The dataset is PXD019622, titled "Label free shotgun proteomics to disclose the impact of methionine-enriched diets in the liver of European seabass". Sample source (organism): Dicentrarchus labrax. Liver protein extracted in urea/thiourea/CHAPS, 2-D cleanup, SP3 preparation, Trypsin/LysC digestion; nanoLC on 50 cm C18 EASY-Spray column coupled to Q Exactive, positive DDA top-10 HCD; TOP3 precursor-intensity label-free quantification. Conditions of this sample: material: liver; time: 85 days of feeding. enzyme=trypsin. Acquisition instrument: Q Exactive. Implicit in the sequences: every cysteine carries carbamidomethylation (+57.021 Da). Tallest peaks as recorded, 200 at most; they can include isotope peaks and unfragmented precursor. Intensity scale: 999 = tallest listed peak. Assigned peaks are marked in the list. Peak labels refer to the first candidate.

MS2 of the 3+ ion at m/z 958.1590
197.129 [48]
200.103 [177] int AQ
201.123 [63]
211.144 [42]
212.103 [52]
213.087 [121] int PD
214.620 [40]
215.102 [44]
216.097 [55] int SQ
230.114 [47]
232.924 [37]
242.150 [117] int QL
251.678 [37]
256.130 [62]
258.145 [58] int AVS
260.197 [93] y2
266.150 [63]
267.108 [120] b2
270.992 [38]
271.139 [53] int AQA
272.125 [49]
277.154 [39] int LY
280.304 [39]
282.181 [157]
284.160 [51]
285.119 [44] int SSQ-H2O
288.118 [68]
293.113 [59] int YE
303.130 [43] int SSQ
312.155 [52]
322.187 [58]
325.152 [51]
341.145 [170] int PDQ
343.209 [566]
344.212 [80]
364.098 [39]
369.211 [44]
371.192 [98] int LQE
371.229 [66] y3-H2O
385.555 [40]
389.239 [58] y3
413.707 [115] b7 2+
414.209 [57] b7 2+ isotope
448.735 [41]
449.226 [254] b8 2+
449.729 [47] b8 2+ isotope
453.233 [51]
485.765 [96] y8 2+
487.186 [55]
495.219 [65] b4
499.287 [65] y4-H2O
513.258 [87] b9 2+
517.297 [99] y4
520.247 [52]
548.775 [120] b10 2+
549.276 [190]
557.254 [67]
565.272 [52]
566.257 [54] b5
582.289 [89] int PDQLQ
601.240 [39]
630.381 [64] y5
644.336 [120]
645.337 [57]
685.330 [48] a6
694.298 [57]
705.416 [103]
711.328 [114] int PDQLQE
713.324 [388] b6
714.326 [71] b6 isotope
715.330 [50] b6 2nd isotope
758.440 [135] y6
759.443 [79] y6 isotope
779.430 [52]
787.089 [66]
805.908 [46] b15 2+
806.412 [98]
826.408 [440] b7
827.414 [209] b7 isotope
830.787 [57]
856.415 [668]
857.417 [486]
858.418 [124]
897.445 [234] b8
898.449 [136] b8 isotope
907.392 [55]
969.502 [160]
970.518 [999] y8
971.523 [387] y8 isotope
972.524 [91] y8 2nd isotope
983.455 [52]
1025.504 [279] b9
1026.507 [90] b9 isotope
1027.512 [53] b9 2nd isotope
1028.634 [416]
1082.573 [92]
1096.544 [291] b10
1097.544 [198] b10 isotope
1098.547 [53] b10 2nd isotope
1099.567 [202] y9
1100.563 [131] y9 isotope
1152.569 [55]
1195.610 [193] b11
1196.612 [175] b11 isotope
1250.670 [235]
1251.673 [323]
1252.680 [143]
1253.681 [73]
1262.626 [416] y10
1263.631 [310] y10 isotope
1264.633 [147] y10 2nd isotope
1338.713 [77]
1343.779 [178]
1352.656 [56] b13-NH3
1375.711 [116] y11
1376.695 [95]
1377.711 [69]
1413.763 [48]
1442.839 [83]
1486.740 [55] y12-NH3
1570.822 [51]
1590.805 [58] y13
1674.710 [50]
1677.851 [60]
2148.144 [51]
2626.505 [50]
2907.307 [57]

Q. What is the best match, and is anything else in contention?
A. HELDAFLAQAVSSQLYEPDQLQELK
Conf.: probable, 90%
Also possible: -

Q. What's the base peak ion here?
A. The annotation at m/z 970.518 is y8, which stands for the last 8 residues (PDQLQELK), charge 1+.